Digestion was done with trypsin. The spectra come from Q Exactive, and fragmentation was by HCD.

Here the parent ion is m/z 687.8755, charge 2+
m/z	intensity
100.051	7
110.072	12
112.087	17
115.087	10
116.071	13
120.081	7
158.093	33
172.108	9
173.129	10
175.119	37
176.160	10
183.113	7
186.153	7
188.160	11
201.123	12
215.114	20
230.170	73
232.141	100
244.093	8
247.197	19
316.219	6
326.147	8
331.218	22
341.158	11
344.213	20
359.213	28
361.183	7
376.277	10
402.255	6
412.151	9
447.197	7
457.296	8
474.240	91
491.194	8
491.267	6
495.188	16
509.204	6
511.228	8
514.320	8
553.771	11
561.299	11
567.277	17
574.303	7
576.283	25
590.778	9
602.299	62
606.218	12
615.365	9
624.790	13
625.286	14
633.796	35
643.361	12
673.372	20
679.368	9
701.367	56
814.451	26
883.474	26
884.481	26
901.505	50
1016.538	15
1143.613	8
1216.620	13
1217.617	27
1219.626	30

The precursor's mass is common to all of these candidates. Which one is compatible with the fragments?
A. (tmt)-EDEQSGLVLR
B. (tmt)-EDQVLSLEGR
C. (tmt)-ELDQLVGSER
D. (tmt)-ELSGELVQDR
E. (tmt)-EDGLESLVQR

Option: B; peptide: (tmt)-EDQVLSLEGR.

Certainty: 0.99
What each peak is:
| m/z | ion |
|---|---|
| 112.087 | imm(R-NH3) |
| 158.093 | y1-NH3 |
| 173.129 | internal LS-CO |
| 175.119 | y1 |
| 183.113 | internal LS-H2O |
| 201.123 | internal LS |
| 215.114 | y2-NH3 |
| 230.170 | intact tag |
| 232.141 | y2 |
| 244.093 | internal DQ |
| 331.218 | a1 |
| 359.213 | b1 |
| 361.183 | y3 |
| 474.240 | b2 |
| 561.299 | y5 |
| 574.303 | a3 |
| 602.299 | b3 |
| 673.372 | a4 |
| 679.368 | precursor-NH3^2 |
| 701.367 | b4 |
| 814.451 | b5 |
| 883.474 | b6-H2O |
| 884.481 | y8-NH3 |
| 901.505 | y8 |
| 1016.538 | y9 |
| 1143.613 | b8 |